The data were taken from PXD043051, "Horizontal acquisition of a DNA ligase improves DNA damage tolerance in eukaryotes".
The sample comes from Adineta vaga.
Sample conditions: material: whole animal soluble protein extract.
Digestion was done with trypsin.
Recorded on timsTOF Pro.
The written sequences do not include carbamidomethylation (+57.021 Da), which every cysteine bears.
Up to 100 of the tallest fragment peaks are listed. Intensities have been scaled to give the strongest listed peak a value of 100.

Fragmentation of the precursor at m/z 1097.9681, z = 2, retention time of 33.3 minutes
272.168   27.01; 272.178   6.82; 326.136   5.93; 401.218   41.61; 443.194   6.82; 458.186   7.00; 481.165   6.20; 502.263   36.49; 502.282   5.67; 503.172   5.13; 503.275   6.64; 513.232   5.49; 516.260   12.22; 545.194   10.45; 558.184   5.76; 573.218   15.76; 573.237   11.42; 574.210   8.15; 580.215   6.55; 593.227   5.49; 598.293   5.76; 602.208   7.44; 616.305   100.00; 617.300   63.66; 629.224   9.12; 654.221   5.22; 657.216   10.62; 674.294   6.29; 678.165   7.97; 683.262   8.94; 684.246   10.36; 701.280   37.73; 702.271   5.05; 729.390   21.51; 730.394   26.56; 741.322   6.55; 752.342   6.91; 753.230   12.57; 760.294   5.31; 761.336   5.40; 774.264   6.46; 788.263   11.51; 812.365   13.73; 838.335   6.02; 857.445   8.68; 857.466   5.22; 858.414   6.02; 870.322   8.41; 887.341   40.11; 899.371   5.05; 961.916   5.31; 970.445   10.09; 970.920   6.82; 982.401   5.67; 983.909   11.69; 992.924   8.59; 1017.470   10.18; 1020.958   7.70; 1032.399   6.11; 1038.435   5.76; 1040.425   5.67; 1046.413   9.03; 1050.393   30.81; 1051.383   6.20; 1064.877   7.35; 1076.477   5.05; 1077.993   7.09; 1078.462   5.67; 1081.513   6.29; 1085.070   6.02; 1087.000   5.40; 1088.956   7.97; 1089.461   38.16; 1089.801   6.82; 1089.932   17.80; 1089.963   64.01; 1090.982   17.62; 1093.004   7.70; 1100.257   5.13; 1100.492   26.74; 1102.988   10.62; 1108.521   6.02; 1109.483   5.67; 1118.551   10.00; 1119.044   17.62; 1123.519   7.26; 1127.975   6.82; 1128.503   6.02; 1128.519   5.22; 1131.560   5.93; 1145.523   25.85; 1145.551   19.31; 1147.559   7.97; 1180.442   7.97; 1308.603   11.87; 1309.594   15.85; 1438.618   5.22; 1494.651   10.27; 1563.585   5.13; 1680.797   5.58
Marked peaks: 272.168 [y(2)] | 326.136 [b(3)-NH3] | 401.218 [y(3)] | 458.186 [b(4)] | 502.263 [y(4)] | 573.218 [b(5)] | 580.215 [int. YQCQ] | 598.293 [y(5)-H2O] | 616.305 [y(5)] | 683.262 [b(6)-H2O] | 684.246 [b(6)-NH3] | 701.280 [b(6)] | 729.390 [y(6)] | 857.445 [y(7)] | 870.322 [b(8)-NH3] | 887.341 [b(8)] | 982.401 [y(16)-H2O^2] | 1017.470 [y(8)] | 1032.399 [b(9)-H2O] | 1050.393 [b(9)] | 1088.956 [parent-H2O^2] | 1089.461 [parent-NH3^2] | 1089.963 [parent-NH3^2 iso1] | 1128.503 [y(9)-NH3] | 1145.523 [y(9)] | 1308.603 [y(10)] | 1494.651 [y(12)]
Leading candidate: VNEDDQGEYQCQINTEPR
Match confidence: almost certain
PTMs: only the fixed ones; Molecular formula: C88H135N27O37S; Monoisotopic mass: 2193.9233 Da; Precursor mass error: -0.7 ppm; Matched intensity: 47%; Bonds covered: 12 of 17; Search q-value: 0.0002; Observed mass: 2193.922 Da; Residues whose order the peaks leave open: V1-D4, G7-E8, P17-R18